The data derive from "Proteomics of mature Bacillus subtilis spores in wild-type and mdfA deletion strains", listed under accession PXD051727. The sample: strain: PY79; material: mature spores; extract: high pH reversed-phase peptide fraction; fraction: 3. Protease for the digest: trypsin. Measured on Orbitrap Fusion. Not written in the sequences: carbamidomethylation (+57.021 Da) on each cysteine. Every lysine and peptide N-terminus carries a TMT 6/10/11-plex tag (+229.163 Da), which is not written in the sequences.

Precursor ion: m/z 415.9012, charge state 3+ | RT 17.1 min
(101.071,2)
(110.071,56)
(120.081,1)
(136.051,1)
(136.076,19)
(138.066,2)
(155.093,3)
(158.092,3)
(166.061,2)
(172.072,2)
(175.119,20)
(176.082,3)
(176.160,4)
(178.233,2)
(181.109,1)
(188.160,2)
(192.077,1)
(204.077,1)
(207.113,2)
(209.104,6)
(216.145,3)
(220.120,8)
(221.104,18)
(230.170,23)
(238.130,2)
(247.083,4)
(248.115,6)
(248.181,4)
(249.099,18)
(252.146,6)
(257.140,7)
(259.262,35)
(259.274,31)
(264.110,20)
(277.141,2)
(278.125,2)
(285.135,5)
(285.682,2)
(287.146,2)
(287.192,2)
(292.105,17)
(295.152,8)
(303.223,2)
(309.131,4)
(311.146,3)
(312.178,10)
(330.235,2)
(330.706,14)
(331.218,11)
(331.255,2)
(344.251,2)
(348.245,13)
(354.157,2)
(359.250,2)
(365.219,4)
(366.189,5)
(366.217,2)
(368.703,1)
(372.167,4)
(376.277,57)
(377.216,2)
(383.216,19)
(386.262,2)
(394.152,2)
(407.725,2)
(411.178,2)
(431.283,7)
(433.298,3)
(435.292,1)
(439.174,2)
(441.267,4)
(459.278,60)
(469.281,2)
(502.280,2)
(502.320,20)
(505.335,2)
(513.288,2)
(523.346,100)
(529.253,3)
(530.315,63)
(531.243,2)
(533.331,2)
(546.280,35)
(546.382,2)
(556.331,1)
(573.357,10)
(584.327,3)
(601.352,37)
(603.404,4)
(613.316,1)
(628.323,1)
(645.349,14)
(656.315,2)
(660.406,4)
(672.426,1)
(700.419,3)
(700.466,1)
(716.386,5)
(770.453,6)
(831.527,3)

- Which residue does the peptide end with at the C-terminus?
  Arginine, R.

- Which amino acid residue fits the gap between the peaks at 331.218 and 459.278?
  For a gap of 128.060, the match is glutamine (Q), with residue mass 128.059.

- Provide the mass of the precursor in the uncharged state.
  1244.682 Da, calculated as (m/z − 1.00728) × 3.

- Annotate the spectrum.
  175.119 (y1 +R), 312.178 (y2 +H), 383.216 (y3 +A), 546.280 (y4 +Y), 645.349 (y5 +V), 716.386 (y6 +A), 331.218 (b1 +T), 459.278 (b2 +Q), 530.315 (b3 +A), 601.352 (b4 +A), 700.419 (b5 +V), 158.092 (y1-17), 295.152 (y2-17), 366.189 (y3-17), 529.253 (y4-17), 628.323 (y5-17), 441.267 (b2-18), 513.288 (b3-17), 584.327 (b4-17), 303.223 (a1), 431.283 (a2), 502.320 (a3), 573.357 (a4), 672.426 (a5), 181.109 (internal AH-28), 209.104 (internal AH), 372.167 (internal YAH), 101.071 (Imm-Q), 110.071 (Imm-H), 136.076 (Imm-Y), 230.170 (cleaved tag)

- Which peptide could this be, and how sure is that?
  TQAAVYAHR - 99%

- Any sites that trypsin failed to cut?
  Missed sites: 0.